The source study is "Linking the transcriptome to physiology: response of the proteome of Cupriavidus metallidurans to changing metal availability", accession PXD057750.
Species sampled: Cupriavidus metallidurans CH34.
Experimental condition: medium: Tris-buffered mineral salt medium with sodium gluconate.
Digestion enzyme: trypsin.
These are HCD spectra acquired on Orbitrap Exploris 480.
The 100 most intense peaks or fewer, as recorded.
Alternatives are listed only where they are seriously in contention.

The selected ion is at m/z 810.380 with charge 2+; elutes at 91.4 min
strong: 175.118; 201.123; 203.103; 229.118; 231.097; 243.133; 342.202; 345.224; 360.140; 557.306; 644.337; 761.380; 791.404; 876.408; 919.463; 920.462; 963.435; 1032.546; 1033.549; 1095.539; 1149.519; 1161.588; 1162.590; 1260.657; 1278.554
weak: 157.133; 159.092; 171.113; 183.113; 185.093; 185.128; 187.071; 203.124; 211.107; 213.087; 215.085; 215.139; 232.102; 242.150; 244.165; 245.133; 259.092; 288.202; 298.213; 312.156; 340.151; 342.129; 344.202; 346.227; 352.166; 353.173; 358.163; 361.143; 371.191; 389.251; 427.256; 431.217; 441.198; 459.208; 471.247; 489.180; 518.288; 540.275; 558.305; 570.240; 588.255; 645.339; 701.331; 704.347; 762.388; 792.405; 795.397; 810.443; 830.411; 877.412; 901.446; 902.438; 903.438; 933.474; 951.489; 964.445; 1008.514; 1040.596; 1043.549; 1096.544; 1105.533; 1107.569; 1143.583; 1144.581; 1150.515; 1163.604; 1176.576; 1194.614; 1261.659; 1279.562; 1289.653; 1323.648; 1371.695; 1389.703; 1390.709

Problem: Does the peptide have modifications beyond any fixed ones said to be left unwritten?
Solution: Yes; deamidation on N7.

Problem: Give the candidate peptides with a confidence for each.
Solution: DLIEWSN[Deamidated]GGEETIR (confidence 0.99)

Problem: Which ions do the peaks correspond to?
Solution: imm. W at 159.092, y1 at 175.118, a2 at 201.123, b2-H2O at 211.107, b2 at 229.118, y2 at 288.202, int(EET-H2O) at 342.129, b3 at 342.202, int(EET) at 360.140, int(EET) 13C at 361.143, y3 at 389.251, b4 at 471.247, y4 at 518.288, y6 at 704.347, y7 at 761.380, y7 13C at 762.388, y8 at 876.408, y8 13C at 877.412, y9 at 963.435, y9 13C at 964.445, y10 at 1149.519, y10 13C at 1150.515, y11 at 1278.554, y11 13C at 1279.562

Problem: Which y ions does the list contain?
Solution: y1, y2, y3, y4, y6, y7, y8, y9, y10 and y11.

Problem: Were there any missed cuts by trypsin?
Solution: None were missed.

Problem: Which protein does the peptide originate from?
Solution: Arginine--tRNA ligase (argS, Q1LS94), residues 403 to 416.

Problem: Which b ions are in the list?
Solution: b2, b3 and b4.